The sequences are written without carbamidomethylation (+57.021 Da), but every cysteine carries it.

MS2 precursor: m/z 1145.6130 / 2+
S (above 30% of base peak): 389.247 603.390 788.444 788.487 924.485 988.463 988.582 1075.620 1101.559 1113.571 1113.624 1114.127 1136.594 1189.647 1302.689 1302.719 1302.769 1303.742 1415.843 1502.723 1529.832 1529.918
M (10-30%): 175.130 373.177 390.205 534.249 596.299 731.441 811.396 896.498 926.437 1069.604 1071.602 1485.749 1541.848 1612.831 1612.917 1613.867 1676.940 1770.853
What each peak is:
| m/z | ion |
|---|---|
| 389.247 | y3 |
| 603.390 | y5 |
| 731.441 | y6 |
| 988.582 | y9 |
| 1075.620 | y10 |
| 1189.647 | y11 |
| 1302.719 | y12 |
| 1415.843 | y13 |
| 373.177 | b3 |
| 988.463 | b8 |
| 1101.559 | b9 |
| 1502.723 | b13 |
| 596.299 | b5-H2O |
| 811.396 | b7-CH4SO |
| 1485.749 | b13-NH3 |
| 1770.853 | b16-H2O |
| 1136.594 | prec-H2O++ |
Peptide call: KEDQIM[Oxidation]NILNSTVGQTITLR 0.99
Formula: C96H168N28O34S | Share of listed intensity explained: 45% | Protein: PDZ domain-containing protein (D915_003559, A0A4E0RDX9) | Residues: 230-249 | Taxon: Fasciola hepatica | Residues the ladder does not order: K1-D3, Q4-N7, T12-V13, T16-I17, T18-R20

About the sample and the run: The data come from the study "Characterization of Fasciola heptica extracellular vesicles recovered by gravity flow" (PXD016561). The biological source of the sample is Fasciola hepatica. Recorded for this sample: material: extracellular vesicles from excretory-secretory products; time: adult stage, 5 h culture; extract: gravity flow dialysis isolation. Enzyme used for proteolysis: trypsin.